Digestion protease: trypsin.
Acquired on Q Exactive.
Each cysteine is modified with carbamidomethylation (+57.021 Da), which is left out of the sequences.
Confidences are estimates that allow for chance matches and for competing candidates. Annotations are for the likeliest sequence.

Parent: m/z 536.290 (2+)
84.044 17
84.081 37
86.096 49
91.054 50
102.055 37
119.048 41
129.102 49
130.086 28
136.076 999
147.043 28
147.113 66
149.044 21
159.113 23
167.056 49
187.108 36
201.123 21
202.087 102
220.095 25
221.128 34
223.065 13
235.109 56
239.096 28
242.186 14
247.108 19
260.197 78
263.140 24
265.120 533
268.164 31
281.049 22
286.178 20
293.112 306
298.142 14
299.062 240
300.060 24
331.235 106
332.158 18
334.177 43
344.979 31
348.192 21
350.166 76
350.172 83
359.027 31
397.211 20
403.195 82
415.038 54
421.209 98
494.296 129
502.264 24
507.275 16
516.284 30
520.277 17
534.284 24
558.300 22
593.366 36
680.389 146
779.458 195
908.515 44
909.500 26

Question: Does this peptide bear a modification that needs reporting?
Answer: No modification to report.

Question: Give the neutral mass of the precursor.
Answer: Mass (neutral) 1070.565 Da, computed as (m/z − 1.00728) × 2.

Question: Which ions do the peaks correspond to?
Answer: 147.113 -> y1, 260.197 -> y2, 331.235 -> y3, 494.296 -> y4, 593.366 -> y5, 680.389 -> y6, 779.458 -> y7, 908.515 -> y8, 293.112 -> b2, 129.102 -> y1-H2O, 130.086 -> y1-NH3, 242.186 -> y2-H2O, 265.120 -> a2, 159.113 -> int(VS-CO), 187.108 -> int(VS), 235.109 -> int(YA), 263.140 -> int(VY), 268.164 -> int(VSV-H2O), 286.178 -> int(VSV), 334.177 -> int(VYA), 348.192 -> int(YAL), 350.172 -> int(SVY), 421.209 -> int(SVYA), 84.044 -> immonium E-H2O, 84.081 -> immonium K-NH3, 86.096 -> immonium L/I, 102.055 -> immonium E, 136.076 -> immonium Y

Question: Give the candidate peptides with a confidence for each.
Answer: YEVSVYALK
Match confidence: 0.99
Alternatives: n/a

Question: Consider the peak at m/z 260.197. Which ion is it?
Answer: m/z 260.197 corresponds to y2, i.e. the last 2 residues (LK), charge 1+.

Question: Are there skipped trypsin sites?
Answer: There are none.

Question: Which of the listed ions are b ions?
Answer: b2.

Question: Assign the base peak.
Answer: The peak at m/z 136.076 comes from immonium Y, that is, the immonium ion of tyrosine.